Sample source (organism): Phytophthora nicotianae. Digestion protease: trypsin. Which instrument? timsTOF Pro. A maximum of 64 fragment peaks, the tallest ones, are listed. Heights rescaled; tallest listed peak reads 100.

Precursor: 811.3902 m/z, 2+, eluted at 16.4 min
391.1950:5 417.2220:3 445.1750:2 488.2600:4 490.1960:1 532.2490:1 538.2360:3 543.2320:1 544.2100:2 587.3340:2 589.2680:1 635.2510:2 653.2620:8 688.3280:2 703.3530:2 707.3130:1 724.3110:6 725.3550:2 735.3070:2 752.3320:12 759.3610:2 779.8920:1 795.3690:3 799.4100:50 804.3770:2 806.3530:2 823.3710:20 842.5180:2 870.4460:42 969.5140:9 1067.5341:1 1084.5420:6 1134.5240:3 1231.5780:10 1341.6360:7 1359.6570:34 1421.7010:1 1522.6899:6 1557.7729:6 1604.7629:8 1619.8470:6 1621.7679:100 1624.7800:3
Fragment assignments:
- 417.22: y4
- 488.26: y5 +A
- 587.33: y6 +V
- 799.41: y8 +PD
- 870.45: y9 +A
- 969.51: y10 +V
- 1084.54: y11 +D
- 1231.58: y12 +M[Oxidation]
- 1522.69: y14 +YQ
- 391.20: b3 +VYQ
- 538.24: b4 +M[Oxidation]
- 653.26: b5 +D
- 752.33: b6 +V
- 823.37: b7 +A
- 1134.52: b10 +PDV
- 1341.64: y13-H2O
- 589.27: b5-CH4SO
- 635.25: b5-H2O
- 688.33: b6-CH4SO
- 735.31: b6-NH3
- 795.37: a7
- 1621.77: parent
- 490.20: int QM[Oxidation]DV
ID: VYQM[Oxidation]DVAPDVAGANR (very high)
Elemental formula: C68H108N20O24S
Explained intensity: 78%
Bonds covered: 9 of 14
Residues the ladder does not order: Y2-Q3, P8-D9, G12-R15